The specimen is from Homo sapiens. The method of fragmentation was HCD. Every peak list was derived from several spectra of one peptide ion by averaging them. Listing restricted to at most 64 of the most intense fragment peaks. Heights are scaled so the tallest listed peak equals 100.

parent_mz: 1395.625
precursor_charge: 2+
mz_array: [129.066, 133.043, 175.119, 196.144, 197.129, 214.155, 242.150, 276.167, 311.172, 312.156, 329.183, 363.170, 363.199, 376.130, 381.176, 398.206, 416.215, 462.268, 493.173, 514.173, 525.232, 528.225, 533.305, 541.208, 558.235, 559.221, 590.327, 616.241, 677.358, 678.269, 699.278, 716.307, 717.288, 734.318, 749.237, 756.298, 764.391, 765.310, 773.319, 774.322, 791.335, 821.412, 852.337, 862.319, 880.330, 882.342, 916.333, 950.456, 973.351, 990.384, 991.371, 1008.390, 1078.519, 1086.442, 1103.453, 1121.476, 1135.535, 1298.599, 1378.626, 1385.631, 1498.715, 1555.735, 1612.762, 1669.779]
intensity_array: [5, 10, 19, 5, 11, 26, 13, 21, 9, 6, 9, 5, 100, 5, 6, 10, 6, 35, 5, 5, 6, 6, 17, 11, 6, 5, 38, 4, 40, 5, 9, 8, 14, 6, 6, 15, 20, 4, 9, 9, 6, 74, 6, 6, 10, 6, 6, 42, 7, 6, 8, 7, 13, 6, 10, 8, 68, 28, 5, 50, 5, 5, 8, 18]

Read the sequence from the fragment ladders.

Since the precursor at m/z 1395.625 has charge 2+, its neutral mass is 2789.235 Da.

y ladder from the C-terminus, baseline water + proton = 19.018:
y1 175.119: +156.101 = R
y2 276.167: +101.048 = T
y3 363.199: +87.032 = S
y4 462.268: +99.069 = V
y5 533.305: +71.037 = A
y6 590.327: +57.022 = G
y7 677.358: +87.031 = S
y8 764.391: +87.033 = S
y9 821.412: +57.021 = G
y10 950.456: +129.044 = E
y11 1078.519: +128.063 = Q
y12 1135.535: +57.016 = G
y13 1298.599: +163.064 = Y
y14 1385.631: +87.032 = S
y15 1498.715: +113.084 = L/I
y16 1555.735: +57.020 = G
y17 1612.762: +57.027 = G
y18 1669.779: +57.017 = G
Step from the final y ion to the whole peptide (MH+): 1120.46 = an unresolved gap

b ladder from the N-terminus, baseline proton = 1.007:
b2 242.150: +241.143 = possibly L/I + Q (order not shown)
b3 329.183: +87.033 = S
b4 416.215: +87.032 = S
b ion 734.318: +318.103 = an unresolved gap
b ion 791.335: +57.017 = G
b ion 1008.390: +217.055 = possibly C + N (order not shown)
b ion 1121.476: +113.086 = L/I

Reading, N- to C-terminus: [gap 241.143]SS[gap 318.103]G[gap 217.055]LGGGLSYGQEGSSGAVSTR (unresolved stretches are given as masses). L = Leu or Ile.

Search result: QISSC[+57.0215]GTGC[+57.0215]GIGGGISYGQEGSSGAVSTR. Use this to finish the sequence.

241.143: QI, 241.143 by calculation
318.103: C[+57.0215]GT, 318.100 by calculation
217.055: C[+57.0215]G, 217.052 by calculation
Total: 2789.234 Da calculated, 2789.235 Da from the precursor.

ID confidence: confident
Ion assignments: 363.199 (y3), 821.412 (y9), 1135.535 (y12), 1385.631 (y14), 950.456 (y10), 677.358 (y7), 590.327 (y6), 462.268 (y4), 1298.599 (y13), 214.155 (a2), 276.167 (y2), 764.391 (y8), 175.119 (y1), 1669.779 (y18), 533.305 (y5), 717.288 (b7-17), 1078.519 (y11), 242.150 (b2), 398.206 (b4-18), 133.043 (C(cam) immonium), 1103.453 (b11-18), 329.183 (b3), 774.322 (b8-18 isotope), 773.319 (b8-18), 311.172 (b3-18), 1612.762 (y17), 1121.476 (b11), 991.371 (b10-17), 716.307 (b7-18), 1008.390 (b10), 990.384 (b10-18), 734.318 (b7), 791.335 (b8), 312.156 (b3-17), 558.235 (b5-18), 416.215 (b4), 559.221 (b5-17), 129.066 (GA internal), 1555.735 (y16), 1498.715 (y15), 376.130 (C[+57.0215]GTG internal), 616.241 (b6-17)